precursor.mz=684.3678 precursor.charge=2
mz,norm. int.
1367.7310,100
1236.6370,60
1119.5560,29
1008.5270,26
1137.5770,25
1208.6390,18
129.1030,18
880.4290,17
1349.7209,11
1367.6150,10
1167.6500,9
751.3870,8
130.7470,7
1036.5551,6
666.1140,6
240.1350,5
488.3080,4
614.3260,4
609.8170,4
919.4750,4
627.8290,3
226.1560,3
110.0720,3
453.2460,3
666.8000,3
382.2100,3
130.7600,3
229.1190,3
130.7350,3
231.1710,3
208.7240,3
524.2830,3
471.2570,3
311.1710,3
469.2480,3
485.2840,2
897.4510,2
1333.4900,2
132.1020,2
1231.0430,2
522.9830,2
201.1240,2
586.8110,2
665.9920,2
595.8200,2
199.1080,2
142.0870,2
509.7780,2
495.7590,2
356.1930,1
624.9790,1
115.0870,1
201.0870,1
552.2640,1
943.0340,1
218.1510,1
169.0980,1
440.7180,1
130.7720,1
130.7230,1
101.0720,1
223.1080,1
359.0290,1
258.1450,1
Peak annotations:
y1 +L 132.1020
y2 +V 231.1710
y4 +KE 488.3080
y9 1167.6500
b2 +AE 201.0870
b4 +KR 485.2840
b5 +E 614.3260
b6 +H 751.3870
b7 +E 880.4290
b7 2+ 440.7180
b8 +K 1008.5270
b9 +E 1137.5770
b10 +V 1236.6370
b3-H2O 311.1710
b8-H2O 2+ 495.7590
b9-H2O 1119.5560
b10-H2O 2+ 609.8170
a10 1208.6390
prec 1367.7310
int EV-CO 201.1240
int EV 229.1190
int EK-H2O 240.1350
int EK 258.1450
imm H 110.0720
Candidates, best first:
  AEKREHEKEVL (99%)
Theoretical neutral mass: 1366.7205 Da; Intensity explained: 72%; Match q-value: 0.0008; From protein: Stathmin (STMN1, P16949); Residues: 73-83; Organism: Homo sapiens; Neutral mass: 1366.721 Da

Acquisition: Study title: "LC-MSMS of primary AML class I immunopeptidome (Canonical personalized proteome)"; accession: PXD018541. Organism(s): Homo sapiens. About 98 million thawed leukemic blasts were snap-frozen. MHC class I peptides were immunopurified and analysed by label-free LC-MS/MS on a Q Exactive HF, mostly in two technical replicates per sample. Experimental condition: material: leukemic blasts; clinical group: acute myeloid leukemia; extract: MHC class I peptides. Protease digestion: not performed. The mass spectrometer used for acquisition was Q Exactive HF.